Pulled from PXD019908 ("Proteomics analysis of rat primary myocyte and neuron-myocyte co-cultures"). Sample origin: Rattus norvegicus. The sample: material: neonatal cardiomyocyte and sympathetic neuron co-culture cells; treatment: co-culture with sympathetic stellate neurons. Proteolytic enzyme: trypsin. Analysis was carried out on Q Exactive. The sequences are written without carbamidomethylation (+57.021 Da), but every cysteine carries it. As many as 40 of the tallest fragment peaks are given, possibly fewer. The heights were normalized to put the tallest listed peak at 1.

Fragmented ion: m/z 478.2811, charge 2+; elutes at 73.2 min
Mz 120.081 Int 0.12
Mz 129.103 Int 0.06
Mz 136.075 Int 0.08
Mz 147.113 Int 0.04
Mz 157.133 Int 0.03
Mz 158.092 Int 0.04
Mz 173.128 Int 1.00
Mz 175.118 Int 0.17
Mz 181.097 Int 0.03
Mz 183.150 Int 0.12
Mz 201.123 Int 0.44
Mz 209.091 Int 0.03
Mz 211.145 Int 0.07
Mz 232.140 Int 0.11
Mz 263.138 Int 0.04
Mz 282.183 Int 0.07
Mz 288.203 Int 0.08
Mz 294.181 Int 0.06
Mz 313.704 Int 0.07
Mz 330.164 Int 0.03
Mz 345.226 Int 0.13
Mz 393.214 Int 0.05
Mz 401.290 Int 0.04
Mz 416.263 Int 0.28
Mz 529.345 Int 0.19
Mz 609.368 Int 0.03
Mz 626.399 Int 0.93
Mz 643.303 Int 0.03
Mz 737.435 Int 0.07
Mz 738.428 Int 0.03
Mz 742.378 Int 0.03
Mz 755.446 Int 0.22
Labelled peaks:
158.092 → y1-NH3
173.128 → a2
175.118 → y1
183.150 → int(PL-CO)
201.123 → b2
211.145 → int(PL)
232.140 → y2
282.183 → int(PLA)
313.704 → y6++
330.164 → b3
345.226 → y3
416.263 → y4
529.345 → y5
609.368 → y6-NH3
626.399 → y6
737.435 → y7-H2O
738.428 → y7-NH3
755.446 → y7
Peptide matches:
  SLEPLALGR, confident, 99%
Calculated mass: 954.5498 Da
Precursor error: -2.3 ppm
Cleavages seen: 7 of 8
Observed mass: 954.548 Da
Residues the ladder does not order: S1-L2